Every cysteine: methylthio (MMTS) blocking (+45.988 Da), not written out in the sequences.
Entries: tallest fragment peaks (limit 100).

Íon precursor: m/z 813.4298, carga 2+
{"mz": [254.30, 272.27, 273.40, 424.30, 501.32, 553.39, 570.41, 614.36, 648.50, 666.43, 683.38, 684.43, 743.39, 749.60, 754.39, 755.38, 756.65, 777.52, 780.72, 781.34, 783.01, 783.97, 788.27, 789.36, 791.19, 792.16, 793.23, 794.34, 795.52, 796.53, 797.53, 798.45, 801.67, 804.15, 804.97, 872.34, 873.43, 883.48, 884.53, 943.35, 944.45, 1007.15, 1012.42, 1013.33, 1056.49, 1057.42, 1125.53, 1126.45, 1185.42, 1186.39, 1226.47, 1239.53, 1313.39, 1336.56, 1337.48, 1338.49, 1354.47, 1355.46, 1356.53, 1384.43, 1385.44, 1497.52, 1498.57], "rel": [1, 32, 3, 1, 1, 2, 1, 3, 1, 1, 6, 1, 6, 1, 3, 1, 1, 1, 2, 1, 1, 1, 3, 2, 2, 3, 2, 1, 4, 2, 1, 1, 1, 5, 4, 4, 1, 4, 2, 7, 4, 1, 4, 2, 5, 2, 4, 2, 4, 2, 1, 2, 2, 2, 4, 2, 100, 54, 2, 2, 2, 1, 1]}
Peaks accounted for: 272.27 -> y2 | 614.36 -> y5 | 743.39 -> y6 | 872.34 -> y7 | 943.35 -> y8 | 1056.49 -> y9 | 1185.42 -> y10 | 683.38 -> b6 | 754.39 -> b7 | 883.48 -> b8 | 1012.42 -> b9 | 1125.53 -> b10 | 1354.47 -> b12 | 1336.56 -> b12-H2O | 1337.48 -> b12-NH3 | 684.43 -> b6 isotope | 755.38 -> b7 isotope | 873.43 -> y7 isotope | 884.53 -> b8 isotope | 944.45 -> y8 isotope | 1013.33 -> b9 isotope | 1057.42 -> y9 isotope | 1126.45 -> b10 isotope | 1186.39 -> y10 isotope | 1338.49 -> b12-NH3 isotope | 1355.46 -> b12 isotope
First choice: KLAQEIAEELNDPR (high, 99%)
Modifications: none; Monoisotopic mass: 1624.8420 Da; Precursor mass error: +1.8 ppm; Intensity explained: 80%; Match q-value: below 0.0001; Neutral mass: 1624.845 Da

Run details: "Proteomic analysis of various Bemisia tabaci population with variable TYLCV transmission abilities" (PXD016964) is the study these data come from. The biological material was derived from Bemisia tabaci. Conditions of this sample: material: whole adult insects; medium: cotton seedlings. Proteins were cut into peptides with trypsin. Acquisition was done on LTQ Orbitrap Velos. The fragment scans are low resolution (about ±0.5 m/z).